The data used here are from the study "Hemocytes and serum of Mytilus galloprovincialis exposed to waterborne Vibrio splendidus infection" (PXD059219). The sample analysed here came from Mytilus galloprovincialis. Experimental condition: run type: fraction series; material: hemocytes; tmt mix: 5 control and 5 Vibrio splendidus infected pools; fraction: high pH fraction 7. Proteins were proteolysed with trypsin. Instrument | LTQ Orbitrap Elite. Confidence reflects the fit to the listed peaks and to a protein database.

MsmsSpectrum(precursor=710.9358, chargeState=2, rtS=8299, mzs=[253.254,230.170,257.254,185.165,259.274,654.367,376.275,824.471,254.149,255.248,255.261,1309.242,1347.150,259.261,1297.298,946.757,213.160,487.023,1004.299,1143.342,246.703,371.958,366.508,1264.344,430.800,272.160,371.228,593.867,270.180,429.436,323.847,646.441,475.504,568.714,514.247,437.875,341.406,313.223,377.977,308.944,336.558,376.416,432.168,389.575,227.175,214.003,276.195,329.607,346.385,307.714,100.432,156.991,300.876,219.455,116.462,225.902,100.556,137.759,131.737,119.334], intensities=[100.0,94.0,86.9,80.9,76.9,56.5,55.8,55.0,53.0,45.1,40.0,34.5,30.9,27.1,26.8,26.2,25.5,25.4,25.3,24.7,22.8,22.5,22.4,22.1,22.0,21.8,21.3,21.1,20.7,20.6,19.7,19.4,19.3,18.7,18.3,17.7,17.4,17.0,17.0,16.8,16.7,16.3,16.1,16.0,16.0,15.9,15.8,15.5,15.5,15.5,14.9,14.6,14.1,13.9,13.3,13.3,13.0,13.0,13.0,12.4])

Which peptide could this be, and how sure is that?
  VIGTLLGIYDK[TMT6plex] - confident, 99%

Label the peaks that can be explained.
{"a2+": 185.165, "b2+": 213.160, "whole tag": 230.170, "b3+": 270.180, "b4+": 371.228, "y1+": 376.275, "y3+": 654.367, "y5+": 824.471}

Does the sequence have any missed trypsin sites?
No missed cleavages.

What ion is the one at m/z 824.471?
You are looking at y5+ at m/z 824.471, which corresponds to the last 5 residues (GIYDK), charge 1+.

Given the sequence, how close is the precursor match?
By calculation the m/z is 710.9343, which means an error of +2.1 ppm.

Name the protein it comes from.
Deubiquitinating enzyme eIF3f (MGAL_10B045916, A0A8B6BFM6), residues 31 to 41.